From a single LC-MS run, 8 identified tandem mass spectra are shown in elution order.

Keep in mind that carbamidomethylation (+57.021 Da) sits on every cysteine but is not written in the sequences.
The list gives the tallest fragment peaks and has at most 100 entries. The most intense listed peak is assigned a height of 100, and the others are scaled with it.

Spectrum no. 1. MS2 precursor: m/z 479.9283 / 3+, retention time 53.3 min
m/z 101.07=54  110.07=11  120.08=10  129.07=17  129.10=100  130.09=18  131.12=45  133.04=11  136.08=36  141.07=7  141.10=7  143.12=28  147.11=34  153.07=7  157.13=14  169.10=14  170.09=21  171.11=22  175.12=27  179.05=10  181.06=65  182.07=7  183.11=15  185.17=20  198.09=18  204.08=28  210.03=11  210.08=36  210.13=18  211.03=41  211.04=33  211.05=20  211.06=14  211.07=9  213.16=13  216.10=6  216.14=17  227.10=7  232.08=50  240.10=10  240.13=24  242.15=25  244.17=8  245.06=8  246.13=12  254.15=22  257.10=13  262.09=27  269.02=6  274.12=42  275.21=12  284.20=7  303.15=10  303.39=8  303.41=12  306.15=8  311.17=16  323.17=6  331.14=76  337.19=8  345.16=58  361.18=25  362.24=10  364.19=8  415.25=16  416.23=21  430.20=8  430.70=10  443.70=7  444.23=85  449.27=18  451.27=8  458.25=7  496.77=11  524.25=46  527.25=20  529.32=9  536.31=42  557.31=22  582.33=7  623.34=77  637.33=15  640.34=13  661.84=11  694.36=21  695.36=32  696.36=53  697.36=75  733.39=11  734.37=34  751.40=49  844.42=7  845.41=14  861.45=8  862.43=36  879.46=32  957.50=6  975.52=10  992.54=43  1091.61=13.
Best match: ICAVIQQSSSSKK at M+2
Confidence: 0.99
Annotation: 147.11 y1 +K, 275.21 y2 +K, 362.24 y3 +S, 449.27 y4 +S, 536.31 y5 +S, 623.34 y6 +S, 751.40 y7 +Q, 879.46 y8 +Q, 992.54 y9 +I, 496.77 y9²⁺, 1091.61 y10 +V, 661.84 y12²⁺ +CA, 274.12 b2 +IC, 345.16 b3 +A, 444.23 b4 +V, 557.31 b5 +I, 129.10 y1-H2O, 130.09 y1-NH3, 216.14 y4-H2O²⁺, 733.39 y7-H2O, 734.37 y7-NH3, 861.45 y8-H2O, 862.43 y8-NH3, 975.52 y9-NH3, 246.13 a2, 416.23 a4, 529.32 a5, 284.20 int AVI, 331.14 int CAV, 101.07 imm Q, 133.04 imm C(cam)

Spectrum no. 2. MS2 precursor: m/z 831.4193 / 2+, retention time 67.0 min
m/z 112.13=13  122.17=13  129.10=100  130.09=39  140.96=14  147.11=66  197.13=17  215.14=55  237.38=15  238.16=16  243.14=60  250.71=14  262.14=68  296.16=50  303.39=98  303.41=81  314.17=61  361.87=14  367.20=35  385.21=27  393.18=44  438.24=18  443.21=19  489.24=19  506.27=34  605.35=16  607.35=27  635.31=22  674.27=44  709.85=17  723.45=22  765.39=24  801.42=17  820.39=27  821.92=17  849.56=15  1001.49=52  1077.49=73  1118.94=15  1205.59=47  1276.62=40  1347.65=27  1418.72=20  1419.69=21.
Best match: ELAAAKEQNAELMDK at M+1
Confidence: 0.99
Annotation: 147.11 y1 +K, 262.14 y2 +D, 393.18 y3 +M, 506.27 y4 +L, 635.31 y5 +E, 820.39 y7 +NA, 1077.49 y9 +EQ, 1205.59 y10 +K, 1276.62 y11 +A, 1347.65 y12 +A, 1418.72 y13 +A, 709.85 y13²⁺, 243.14 b2 +EL, 314.17 b3 +A, 385.21 b4 +A, 129.10 y1-H2O, 130.09 y1-NH3, 489.24 y4-NH3, 296.16 b3-H2O, 367.20 b4-H2O, 438.24 b5-H2O, 215.14 a2, 821.92 precursor-H2O²⁺

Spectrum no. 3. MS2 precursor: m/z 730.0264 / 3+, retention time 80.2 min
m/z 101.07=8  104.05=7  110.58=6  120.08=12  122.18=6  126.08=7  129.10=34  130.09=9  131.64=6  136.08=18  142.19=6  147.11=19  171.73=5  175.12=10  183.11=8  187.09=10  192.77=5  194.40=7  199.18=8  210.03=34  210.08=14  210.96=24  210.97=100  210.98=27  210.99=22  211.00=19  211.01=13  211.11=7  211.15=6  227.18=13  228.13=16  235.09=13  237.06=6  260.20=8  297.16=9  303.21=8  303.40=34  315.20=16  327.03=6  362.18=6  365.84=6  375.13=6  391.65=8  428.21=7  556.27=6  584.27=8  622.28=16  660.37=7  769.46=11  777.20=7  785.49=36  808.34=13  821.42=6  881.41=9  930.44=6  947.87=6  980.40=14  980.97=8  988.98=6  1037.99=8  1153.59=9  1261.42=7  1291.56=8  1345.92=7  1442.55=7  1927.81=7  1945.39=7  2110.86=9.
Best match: INSIELARPVDGN[Deamidated]GEGESSSR
Confidence: 0.90
Annotation: 175.12 y1 +R, 622.28 y6, 808.34 y8 +GE, 980.40 y10 +GN[Deamidated], 1291.56 y13 +PVD, 980.97 y19²⁺, 1037.99 y20²⁺ +N, 228.13 b2 +IN, 211.11 b2-NH3, 297.16 b3-H2O

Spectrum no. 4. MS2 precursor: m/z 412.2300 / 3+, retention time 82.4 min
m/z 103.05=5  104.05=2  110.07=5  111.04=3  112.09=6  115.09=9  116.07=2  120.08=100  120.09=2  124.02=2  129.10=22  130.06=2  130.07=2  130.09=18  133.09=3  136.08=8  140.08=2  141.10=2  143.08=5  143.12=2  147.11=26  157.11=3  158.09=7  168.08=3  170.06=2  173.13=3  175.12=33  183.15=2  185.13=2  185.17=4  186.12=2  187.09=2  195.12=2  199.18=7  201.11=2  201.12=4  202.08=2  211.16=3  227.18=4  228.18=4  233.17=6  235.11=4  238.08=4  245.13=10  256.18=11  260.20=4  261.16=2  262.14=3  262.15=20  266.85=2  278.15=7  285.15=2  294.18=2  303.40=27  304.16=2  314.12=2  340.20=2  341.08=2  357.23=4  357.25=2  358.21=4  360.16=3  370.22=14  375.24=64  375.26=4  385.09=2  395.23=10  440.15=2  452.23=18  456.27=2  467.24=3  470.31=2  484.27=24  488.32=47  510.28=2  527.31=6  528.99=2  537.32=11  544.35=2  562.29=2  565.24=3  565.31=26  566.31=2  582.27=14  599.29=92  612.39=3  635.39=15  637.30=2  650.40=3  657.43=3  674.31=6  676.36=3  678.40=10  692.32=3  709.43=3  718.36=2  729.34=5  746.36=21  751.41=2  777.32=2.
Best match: RVNNDFLLSR at M+1
Confidence: 0.99
Annotation: 175.12 y1 +R, 262.15 y2 +S, 375.24 y3 +L, 488.32 y4 +L, 635.39 y5 +F, 256.18 b2 +RV, 370.22 b3 +N, 484.27 b4 +N, 599.29 b5 +D, 746.36 b6 +F, 157.11 y1-H2O, 158.09 y1-NH3, 245.13 y2-NH3, 357.23 y3-H2O, 358.21 y3-NH3, 470.31 y4-H2O, 467.24 b4-NH3, 582.27 b5-NH3, 729.34 b6-NH3, 228.18 a2, 456.27 a4, 718.36 a6, 173.13 int LS-CO, 199.18 int LL-CO, 201.12 int LS, 227.18 int LL, 233.17 int FL-CO, 261.16 int FL, 112.09 imm R-NH3, 120.08 imm F

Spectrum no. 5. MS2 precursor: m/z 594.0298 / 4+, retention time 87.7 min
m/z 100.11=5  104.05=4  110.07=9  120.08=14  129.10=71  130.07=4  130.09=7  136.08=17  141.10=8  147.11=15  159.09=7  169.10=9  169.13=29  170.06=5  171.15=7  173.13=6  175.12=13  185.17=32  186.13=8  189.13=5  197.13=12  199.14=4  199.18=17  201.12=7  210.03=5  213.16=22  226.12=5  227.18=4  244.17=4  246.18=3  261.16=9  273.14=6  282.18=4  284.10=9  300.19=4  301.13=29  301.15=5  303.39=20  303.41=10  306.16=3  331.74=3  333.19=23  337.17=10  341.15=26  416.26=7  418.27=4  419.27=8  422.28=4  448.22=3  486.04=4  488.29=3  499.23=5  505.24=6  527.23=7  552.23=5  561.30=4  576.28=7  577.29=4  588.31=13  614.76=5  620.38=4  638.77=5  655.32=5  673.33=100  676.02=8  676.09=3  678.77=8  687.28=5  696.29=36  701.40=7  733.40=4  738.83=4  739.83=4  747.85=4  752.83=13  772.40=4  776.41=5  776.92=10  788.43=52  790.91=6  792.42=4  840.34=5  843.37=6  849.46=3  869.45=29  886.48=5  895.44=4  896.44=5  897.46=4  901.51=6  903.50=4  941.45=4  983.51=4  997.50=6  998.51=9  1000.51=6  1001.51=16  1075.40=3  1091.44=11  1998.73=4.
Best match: YHGGHGPHSTMNDLPVPAGDWK
Confidence: 0.99
Annotation: 147.11 y1 +K, 333.19 y2 +W, 448.22 y3 +D, 505.24 y4 +G, 576.28 y5 +A, 673.33 y6 +P, 337.17 y6²⁺, 772.40 y7 +V, 869.45 y8 +P, 301.13 b2 +YH, 552.23 b5 +GGH, 843.37 b8 +GPH, 638.77 b12²⁺, 696.29 b13²⁺ +D, 752.83 b14²⁺ +L, 129.10 y1-H2O, 130.09 y1-NH3, 655.32 y6-H2O, 687.28 b13-H2O²⁺, 273.14 a2, 226.12 int PAG, 341.15 int PAGD, 527.23 int PAGDW, 104.05 imm M, 110.07 imm H, 136.08 imm Y, 159.09 imm W

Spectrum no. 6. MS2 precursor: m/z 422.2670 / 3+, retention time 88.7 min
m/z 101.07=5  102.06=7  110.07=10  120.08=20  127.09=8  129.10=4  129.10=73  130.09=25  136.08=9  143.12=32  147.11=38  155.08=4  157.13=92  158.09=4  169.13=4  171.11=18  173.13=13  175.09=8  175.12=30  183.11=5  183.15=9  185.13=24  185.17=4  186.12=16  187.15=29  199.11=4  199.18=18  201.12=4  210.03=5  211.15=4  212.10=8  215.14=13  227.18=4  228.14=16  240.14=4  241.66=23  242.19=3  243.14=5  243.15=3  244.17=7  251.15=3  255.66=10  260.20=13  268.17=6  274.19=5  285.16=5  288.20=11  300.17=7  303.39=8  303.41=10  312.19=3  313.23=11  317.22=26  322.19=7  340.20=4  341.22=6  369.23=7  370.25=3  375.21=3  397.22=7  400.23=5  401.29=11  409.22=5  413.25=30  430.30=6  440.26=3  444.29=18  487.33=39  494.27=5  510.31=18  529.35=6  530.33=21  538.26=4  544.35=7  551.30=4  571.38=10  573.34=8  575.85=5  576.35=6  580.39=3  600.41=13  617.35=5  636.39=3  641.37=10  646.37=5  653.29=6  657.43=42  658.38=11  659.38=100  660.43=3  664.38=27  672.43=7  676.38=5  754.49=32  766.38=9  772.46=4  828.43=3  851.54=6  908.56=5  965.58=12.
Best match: LGKGGPPGLGIGLK at M+1
Confidence: 0.99
Annotation: 147.11 y1 +K, 260.20 y2 +L, 317.22 y3 +G, 430.30 y4 +I, 487.33 y5 +G, 244.17 y5²⁺, 600.41 y6 +L, 657.43 y7 +G, 754.49 y8 +P, 851.54 y9 +P, 908.56 y10 +G, 965.58 y11 +G, 575.85 y13²⁺ +GK, 171.11 b2 +LG, 413.25 b5 +KGG, 510.31 b6 +P, 255.66 b6²⁺, 664.38 b8 +PG, 129.10 y1-H2O, 130.09 y1-NH3, 242.19 y2-H2O, 646.37 b8-H2O, 143.12 a2, 636.39 a8, 212.10 int GGP, 228.14 int GLG, 243.15 int GKG, 268.17 int PGL, 300.17 int GKGG, 340.20 int KGGP, 341.22 int GLGI, 576.35 y13²⁺+i

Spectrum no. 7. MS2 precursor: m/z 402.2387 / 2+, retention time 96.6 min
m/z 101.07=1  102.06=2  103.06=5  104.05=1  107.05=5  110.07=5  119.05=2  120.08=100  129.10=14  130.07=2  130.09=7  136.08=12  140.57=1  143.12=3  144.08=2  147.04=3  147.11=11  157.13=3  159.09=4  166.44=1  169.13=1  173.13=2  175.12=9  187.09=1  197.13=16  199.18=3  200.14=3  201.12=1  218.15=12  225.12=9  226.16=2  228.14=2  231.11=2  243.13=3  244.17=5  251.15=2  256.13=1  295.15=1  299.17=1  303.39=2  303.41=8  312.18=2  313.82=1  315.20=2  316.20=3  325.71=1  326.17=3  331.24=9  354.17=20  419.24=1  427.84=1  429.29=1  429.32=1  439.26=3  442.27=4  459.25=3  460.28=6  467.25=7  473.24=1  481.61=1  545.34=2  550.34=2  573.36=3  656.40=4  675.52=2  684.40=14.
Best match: FT[Dehydrated]LELAK
Confidence: 0.90
Annotation: 147.11 y1 +K, 218.15 y2 +A, 331.24 y3 +L, 460.28 y4 +E, 573.36 y5 +L, 656.40 y6 +T[Dehydrated], 231.11 b2 +FT[Dehydrated], 473.24 b4 +LE, 129.10 y1-H2O, 130.09 y1-NH3, 200.14 y2-H2O, 201.12 y2-NH3, 442.27 y4-H2O, 316.20 a3, 169.13 int T[Dehydrated]L-CO, 197.13 int T[Dehydrated]L, 225.12 int LE-H2O, 243.13 int LE, 326.17 int T[Dehydrated]LE, 439.26 int T[Dehydrated]LEL, 102.06 imm E, 120.08 imm F

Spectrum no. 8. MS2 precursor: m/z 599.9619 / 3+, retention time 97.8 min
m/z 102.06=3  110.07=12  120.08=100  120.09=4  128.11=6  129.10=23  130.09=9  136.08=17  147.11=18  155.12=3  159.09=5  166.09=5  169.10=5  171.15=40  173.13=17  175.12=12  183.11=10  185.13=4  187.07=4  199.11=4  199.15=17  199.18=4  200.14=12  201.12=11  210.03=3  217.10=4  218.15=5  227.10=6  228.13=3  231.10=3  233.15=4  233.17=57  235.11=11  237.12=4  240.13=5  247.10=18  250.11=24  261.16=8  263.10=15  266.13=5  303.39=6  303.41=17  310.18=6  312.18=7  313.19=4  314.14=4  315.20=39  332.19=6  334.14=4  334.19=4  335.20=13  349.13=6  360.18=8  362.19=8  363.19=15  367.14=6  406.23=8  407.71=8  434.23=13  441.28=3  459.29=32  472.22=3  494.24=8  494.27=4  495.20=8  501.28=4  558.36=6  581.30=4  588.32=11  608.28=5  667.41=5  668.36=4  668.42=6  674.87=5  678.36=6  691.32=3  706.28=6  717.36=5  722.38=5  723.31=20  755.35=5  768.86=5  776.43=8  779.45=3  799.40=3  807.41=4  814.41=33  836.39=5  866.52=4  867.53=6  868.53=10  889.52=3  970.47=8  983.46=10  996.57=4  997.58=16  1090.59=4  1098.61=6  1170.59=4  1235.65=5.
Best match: FINDHQLDPESWPAK at M+1
Confidence: 0.99
Annotation: 147.11 y1 +K, 218.15 y2 +A, 315.20 y3 +P, 501.28 y4 +W, 588.32 y5 +S, 717.36 y6 +E, 814.41 y7 +P, 407.71 y7²⁺, 1170.59 y10 +QLD, 768.86 y13²⁺ +NDH, 261.16 b2 +FI, 755.35 b6, 983.46 b8 +LD, 129.10 y1-H2O, 130.09 y1-NH3, 200.14 y2-H2O, 201.12 y2-NH3, 472.22 b4-H2O, 233.17 a2, 314.14 int PES, 367.14 int NDH, 494.24 int DHQL, 495.20 int NDHQ, 102.06 imm E, 110.07 imm H, 120.08 imm F, 159.09 imm W

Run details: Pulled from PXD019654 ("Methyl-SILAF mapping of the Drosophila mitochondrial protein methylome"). This one is from Drosophila melanogaster. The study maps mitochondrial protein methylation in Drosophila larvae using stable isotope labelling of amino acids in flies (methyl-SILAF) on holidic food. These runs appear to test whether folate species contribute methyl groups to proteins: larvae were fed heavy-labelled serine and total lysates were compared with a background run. Proteins were cut into peptides with trypsin. Fragmentation method: HCD.